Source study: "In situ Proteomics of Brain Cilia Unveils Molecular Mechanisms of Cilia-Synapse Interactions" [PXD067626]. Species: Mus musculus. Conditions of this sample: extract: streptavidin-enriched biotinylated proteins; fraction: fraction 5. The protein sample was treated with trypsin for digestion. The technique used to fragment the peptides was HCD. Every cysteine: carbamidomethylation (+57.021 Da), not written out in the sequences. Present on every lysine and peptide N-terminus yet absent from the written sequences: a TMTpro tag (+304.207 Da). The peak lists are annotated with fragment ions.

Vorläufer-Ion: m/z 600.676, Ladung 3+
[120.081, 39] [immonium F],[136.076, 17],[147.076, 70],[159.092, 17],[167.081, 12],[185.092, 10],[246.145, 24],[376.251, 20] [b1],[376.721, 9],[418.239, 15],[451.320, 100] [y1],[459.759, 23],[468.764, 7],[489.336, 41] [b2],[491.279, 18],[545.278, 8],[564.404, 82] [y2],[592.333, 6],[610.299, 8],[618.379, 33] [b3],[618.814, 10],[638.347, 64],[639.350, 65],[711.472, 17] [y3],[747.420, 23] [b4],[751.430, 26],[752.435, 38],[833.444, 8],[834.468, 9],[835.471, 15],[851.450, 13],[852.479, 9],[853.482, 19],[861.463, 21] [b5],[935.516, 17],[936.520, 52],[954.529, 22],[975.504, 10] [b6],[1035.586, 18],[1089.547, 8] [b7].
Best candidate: AIEENNNFIK
Est. probability: 99%
Elemental formula: C68[13C]14H132N16[15N]4O24
Calculated mass: 1799.0074 Da
Bonds covered: 9 of 9
Protein: Stathmin-4 (Stmn4, P63042)
Order not fixed by the main ion series: none